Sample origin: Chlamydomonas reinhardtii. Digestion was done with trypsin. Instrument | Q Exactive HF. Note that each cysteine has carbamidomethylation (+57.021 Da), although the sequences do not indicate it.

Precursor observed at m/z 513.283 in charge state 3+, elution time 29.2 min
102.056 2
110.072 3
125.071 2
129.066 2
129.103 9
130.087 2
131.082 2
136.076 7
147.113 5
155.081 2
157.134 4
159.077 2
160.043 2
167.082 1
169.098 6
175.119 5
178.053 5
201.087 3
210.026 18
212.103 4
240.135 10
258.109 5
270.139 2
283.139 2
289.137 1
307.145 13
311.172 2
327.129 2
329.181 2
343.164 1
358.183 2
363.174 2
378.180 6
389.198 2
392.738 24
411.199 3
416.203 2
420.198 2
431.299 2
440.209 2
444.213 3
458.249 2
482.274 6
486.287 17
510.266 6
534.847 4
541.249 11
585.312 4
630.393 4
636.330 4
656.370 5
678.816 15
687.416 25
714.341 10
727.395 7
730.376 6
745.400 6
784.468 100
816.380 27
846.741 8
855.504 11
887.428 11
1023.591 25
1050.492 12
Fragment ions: 102.056 [E immonium], 129.066 [internal GA], 129.103 [y(1)-H2O+], 130.087 [y(1)-NH3+], 131.082 [a(2)+], 147.113 [y(1)+], 155.081 [internal PG], 159.077 [b(2)+], 169.098 [internal PA], 201.087 [internal AE], 212.103 [b(3)-H2O+], 240.135 [internal PAA], 258.109 [internal AEG], 283.139 [internal APGG], 392.738 [y(9)++], 411.199 [internal PGGAAG], 431.299 [y(4)+], 630.393 [y(7)+], 687.416 [y(8)+], 784.468 [y(9)+], 855.504 [y(10)+], 1023.591 [y(12)+]
Proposed peptide: ASAEGVPAAPGGAAGVKK
ID confidence: highly likely
Modifications: none
Calculated monoisotopic mass: 1536.8260 Da
Explained intensity: 50%
Cleavages seen: 8 of 17
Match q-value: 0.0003
Protein: Uncharacterized protein (CHLRE_09g392430v5, A0A2K3DEA0)
Protein's organism: Chlamydomonas reinhardtii
Neutral mass: 1536.827 Da
Stretches of unproven order: A1-S2, A3-V6, P7-A8, G12-A14, G15-K17